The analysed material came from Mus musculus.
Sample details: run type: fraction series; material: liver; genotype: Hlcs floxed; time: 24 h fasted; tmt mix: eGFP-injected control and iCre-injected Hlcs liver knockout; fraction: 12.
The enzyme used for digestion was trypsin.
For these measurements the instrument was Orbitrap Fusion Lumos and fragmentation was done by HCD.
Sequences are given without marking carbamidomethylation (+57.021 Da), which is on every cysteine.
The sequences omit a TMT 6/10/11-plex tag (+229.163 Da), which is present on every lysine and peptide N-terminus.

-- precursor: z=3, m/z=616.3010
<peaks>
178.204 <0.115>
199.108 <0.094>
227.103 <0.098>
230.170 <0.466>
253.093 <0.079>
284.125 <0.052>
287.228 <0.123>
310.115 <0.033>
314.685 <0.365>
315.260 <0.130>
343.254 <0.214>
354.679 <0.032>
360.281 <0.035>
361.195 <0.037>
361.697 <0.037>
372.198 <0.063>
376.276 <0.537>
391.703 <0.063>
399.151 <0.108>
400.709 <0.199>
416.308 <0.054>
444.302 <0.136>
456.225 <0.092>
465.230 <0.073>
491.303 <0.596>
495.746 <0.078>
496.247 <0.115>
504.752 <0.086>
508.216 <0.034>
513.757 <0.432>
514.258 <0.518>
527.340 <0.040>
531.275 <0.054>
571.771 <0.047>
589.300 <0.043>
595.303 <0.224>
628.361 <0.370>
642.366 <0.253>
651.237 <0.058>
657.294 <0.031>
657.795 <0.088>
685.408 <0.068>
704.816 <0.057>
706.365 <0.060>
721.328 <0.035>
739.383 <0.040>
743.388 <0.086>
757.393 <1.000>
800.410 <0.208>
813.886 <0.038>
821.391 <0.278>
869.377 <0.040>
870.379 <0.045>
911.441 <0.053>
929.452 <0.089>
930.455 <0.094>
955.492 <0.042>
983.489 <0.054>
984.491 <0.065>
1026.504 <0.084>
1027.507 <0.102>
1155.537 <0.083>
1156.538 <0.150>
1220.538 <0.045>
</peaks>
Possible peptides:
1. ITM(ox)DDPEGDHDK	99%
Formula: C71[13C]8H125N17[15N]2O29S; Calculated mass: 1845.8820 Da; Precursor mass error: -0.5 ppm; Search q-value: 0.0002; Observed mass: 1845.881 Da; Stretches of unproven order: M3-D4
Fragment matches:
376.276 y1
491.303 y2
628.361 y3
314.685 y3++
743.388 y4
372.198 y4++
800.410 y5
400.709 y5++
929.452 y6
465.230 y6++
1026.504 y7
513.757 y7++
343.254 b1
444.302 b2
706.365 b4
821.391 b5
391.703 y5-H2O++
911.441 y6-H2O
456.225 y6-H2O++
504.752 y7-H2O++
527.340 b3-CH4SO
642.366 b4-CH4SO
757.393 b5-CH4SO
983.489 b7-CH4SO
1155.537 b9-CH4SO
315.260 a1
416.308 a2
199.108 internal-PE-CO
227.103 internal-PE
253.093 internal-DH
284.125 internal-PEG
310.115 internal-GDH
399.151 internal-DPEG
651.237 internal-PEGDHD
230.170 tag ion
514.258 y7++ 13C
930.455 y6 13C
984.491 b7-CH4SO 13C
1027.507 y7 13C